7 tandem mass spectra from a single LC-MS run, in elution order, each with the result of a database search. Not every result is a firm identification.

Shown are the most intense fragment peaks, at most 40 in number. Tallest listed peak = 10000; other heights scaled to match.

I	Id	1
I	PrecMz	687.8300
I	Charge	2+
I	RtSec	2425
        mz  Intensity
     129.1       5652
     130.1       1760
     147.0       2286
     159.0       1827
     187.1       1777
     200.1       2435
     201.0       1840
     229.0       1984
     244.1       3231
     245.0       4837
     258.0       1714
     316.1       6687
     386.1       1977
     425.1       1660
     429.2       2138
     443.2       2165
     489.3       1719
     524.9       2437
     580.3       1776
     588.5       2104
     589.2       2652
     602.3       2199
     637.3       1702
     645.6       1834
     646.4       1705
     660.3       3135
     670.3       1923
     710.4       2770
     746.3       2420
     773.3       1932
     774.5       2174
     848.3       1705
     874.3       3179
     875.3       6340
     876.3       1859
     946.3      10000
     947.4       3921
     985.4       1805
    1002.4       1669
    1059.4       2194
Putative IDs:
  DEALAESGE(cam)LQR - 50%
  DEALAE(cam)SGELQR - 10%
Fragment assignments, assuming the first: {"245.0": "b2", "316.1": "b3", "429.2": "b4", "602.3": "y4", "746.3": "y6", "773.3": "b8", "875.3": "y7", "876.3": "y7 13C", "946.3": "y8", "947.4": "y8 13C", "1059.4": "y9"}

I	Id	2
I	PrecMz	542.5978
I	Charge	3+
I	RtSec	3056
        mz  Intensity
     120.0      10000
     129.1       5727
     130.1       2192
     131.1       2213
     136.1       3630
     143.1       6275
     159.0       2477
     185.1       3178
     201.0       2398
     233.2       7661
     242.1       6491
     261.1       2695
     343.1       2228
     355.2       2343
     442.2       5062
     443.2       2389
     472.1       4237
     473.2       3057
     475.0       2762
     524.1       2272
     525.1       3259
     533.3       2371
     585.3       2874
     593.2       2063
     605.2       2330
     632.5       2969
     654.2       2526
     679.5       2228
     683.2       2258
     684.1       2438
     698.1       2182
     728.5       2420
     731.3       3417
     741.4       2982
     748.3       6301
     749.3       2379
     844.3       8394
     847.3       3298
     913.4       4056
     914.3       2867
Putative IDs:
  FLTGSGN(deam)TVYLHC(cam)R - 90%
Fragment assignments: {"120.0": "immonium F", "131.1": "b2 2+", "136.1": "immonium Y", "233.2": "a2", "261.1": "b2", "355.2": "y8 3+", "472.1": "y3", "475.0": "y7 2+", "585.3": "y4", "683.2": "y12 2+", "748.3": "y5", "749.3": "y5 13C", "847.3": "y6"}

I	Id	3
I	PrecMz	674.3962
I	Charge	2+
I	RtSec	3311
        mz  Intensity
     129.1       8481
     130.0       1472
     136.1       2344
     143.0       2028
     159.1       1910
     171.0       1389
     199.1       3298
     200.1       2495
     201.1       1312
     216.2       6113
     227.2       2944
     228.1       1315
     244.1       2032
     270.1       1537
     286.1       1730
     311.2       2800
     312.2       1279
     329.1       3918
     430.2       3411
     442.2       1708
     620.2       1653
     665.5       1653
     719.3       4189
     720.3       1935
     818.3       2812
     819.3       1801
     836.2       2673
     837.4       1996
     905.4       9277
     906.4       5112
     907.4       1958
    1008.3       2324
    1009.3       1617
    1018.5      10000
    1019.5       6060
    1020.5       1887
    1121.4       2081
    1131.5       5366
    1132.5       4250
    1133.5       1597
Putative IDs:
  SKILSVVNFSPR at M+1 - 99%
Fragment assignments: {"216.2": "b2", "311.2": "b3-H2O", "329.1": "b3", "442.2": "b4", "620.2": "y5", "719.3": "y6", "720.3": "y6 13C", "818.3": "y7", "819.3": "y7 13C", "905.4": "y8", "906.4": "y8 13C", "1018.5": "y9", "1019.5": "y9 13C", "1131.5": "y10", "1132.5": "y10 13C"}

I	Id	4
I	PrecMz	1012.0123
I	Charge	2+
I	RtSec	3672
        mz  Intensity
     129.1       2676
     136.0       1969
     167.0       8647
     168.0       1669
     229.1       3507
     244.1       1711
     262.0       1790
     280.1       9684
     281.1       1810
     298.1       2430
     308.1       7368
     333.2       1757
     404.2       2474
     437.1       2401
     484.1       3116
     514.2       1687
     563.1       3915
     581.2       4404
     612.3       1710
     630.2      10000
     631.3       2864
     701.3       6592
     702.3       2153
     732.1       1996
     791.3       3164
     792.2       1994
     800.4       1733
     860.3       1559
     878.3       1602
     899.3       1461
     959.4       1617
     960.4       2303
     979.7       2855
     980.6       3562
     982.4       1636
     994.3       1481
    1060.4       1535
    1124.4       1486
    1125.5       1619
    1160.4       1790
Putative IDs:
  H(cam)IEGSPISVM(ox)VVAPEAADK - 65%
  (cam)-HIEGSPISVM(ox)VVAPEAADK - 5%
Fragment assignments, assuming the first: {"129.1": "y1-H2O", "167.0": "a1", "244.1": "y2-H2O", "262.0": "y2", "280.1": "a2", "308.1": "b2", "333.2": "y3", "404.2": "y4", "437.1": "b3", "563.1": "b5-H2O or b10 2+", "581.2": "b5", "612.3": "b11 2+ or y6-H2O", "630.2": "y6", "631.3": "y6 13C", "701.3": "y7", "702.3": "y7 13C", "791.3": "b7", "792.2": "b7 13C", "800.4": "y8", "860.3": "b8-H2O", "878.3": "b8", "899.3": "y9", "959.4": "b9-H2O", "1124.4": "b10"}

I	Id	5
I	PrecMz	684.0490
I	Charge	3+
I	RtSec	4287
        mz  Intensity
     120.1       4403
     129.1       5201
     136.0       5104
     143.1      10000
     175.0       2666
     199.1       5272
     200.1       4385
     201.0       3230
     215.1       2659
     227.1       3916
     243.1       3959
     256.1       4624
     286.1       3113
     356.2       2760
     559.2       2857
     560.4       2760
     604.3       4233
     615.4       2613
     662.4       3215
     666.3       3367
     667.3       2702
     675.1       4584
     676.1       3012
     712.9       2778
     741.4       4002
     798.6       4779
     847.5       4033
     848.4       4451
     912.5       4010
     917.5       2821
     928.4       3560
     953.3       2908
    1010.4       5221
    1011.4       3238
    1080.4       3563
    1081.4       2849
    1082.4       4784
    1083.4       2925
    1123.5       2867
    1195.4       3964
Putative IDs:
  ILEVNGTSLLGATH(cam)LEAVR - 50%
  ILEVNGTSLLGATHLE(cam)AVR - 20%
Fragment assignments, assuming the first: {"175.0": "y1", "199.1": "a2", "227.1": "b2", "256.1": "y2-H2O", "356.2": "b3", "662.4": "y12 2+", "712.9": "y13 2+", "741.4": "y14 2+", "798.6": "y15 2+", "848.4": "y16 2+", "912.5": "y17 2+", "953.3": "y8", "1010.4": "y9", "1011.4": "y9 13C", "1123.5": "y10"}

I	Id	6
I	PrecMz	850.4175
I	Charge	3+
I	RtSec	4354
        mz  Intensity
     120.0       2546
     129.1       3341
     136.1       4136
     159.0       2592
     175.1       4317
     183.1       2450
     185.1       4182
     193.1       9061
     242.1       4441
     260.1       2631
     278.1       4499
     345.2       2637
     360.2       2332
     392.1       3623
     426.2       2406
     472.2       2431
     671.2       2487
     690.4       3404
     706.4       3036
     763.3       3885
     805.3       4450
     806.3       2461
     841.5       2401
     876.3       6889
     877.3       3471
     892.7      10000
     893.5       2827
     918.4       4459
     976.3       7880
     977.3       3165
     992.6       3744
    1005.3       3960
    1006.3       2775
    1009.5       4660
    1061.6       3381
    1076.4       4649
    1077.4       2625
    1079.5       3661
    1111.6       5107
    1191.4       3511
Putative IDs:
  (cam)-YGNPTVKPISPFDAEADC(cam)ELLR - 40%
Fragment assignments: {"120.0": "immonium F", "136.1": "immonium Y", "175.1": "y1", "193.1": "a1", "260.1": "b2-H2O", "278.1": "b2", "345.2": "b6 2+", "392.1": "b3", "472.2": "b4-NH3", "671.2": "b6-H2O", "690.4": "y5", "805.3": "y6", "806.3": "y6 13C", "876.3": "y7", "877.3": "y7 13C", "1005.3": "y8", "1006.3": "y8 13C", "1076.4": "y9", "1077.4": "y9 13C", "1079.5": "y19 2+", "1191.4": "y10"}

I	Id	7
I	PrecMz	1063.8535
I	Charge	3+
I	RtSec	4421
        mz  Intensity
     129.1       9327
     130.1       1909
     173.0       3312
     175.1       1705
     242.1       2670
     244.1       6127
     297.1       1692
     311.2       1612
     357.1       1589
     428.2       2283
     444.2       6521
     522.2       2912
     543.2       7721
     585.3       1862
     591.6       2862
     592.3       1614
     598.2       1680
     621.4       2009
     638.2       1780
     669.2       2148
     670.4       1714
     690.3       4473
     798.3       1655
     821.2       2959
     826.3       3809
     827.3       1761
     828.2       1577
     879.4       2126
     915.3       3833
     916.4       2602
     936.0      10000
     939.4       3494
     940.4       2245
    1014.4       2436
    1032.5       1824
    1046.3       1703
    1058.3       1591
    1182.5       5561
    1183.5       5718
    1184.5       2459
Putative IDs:
  LKPGGSEPIC(cam)M(ox)LTTSEC(cam)EPAVGC(cam)LVEIPK at M+1 - 90%
Fragment assignments: {"129.1": "y1-H2O", "242.1": "b2", "244.1": "y2", "311.2": "a3", "357.1": "y3", "522.2": "b6-H2O", "543.2": "y10 2+", "585.3": "y5", "669.2": "b7", "879.4": "b9", "915.3": "y8", "916.4": "y8 13C", "939.4": "b17 2+", "1014.4": "y9", "1182.5": "y11"}

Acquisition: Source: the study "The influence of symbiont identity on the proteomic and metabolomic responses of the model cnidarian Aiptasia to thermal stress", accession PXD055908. The sample was taken from Exaiptasia diaphana. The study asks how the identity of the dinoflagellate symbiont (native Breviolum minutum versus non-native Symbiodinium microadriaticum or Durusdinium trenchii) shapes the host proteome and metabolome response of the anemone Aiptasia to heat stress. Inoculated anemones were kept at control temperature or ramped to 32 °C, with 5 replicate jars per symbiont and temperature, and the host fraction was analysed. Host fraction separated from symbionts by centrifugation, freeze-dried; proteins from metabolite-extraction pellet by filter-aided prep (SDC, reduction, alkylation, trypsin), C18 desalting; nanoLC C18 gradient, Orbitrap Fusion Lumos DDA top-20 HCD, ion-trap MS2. Recorded for this sample: material: host tissue fraction (symbionts removed). Proteolysis: trypsin. Note that the data were acquired on Orbitrap Fusion Lumos with HCD fragmentation. Fragment tolerance: 0.5 m/z.